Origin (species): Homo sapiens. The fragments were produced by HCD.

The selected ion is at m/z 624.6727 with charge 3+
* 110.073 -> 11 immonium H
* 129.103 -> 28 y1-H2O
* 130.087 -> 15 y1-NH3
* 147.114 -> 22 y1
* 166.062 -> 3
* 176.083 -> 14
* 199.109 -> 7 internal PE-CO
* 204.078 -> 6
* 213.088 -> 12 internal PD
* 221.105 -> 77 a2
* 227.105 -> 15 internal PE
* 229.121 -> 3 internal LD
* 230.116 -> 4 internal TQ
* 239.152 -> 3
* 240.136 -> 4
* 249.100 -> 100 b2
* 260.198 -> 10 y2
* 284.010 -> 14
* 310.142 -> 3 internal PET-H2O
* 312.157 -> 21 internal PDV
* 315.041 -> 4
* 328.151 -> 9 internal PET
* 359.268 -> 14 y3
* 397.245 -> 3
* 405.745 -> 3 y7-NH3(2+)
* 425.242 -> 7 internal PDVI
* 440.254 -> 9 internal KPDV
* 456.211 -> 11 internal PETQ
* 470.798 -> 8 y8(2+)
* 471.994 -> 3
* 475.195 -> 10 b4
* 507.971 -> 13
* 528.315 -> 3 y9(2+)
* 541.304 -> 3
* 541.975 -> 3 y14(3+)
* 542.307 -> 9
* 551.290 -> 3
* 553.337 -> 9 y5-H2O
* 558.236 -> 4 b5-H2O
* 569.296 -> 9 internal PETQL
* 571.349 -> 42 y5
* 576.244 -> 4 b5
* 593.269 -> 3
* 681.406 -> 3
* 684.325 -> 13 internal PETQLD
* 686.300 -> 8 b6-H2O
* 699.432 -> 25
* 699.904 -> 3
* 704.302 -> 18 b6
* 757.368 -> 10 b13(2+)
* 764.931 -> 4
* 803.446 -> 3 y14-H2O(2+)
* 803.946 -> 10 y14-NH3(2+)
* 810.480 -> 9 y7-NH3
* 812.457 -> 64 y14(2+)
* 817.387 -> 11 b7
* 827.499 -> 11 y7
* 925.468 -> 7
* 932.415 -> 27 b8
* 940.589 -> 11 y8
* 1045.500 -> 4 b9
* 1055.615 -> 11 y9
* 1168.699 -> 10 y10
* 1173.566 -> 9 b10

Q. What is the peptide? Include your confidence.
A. [Gln->pyro-Glu]-QHPETQLDLQKPDVIK
Probability correct: 99%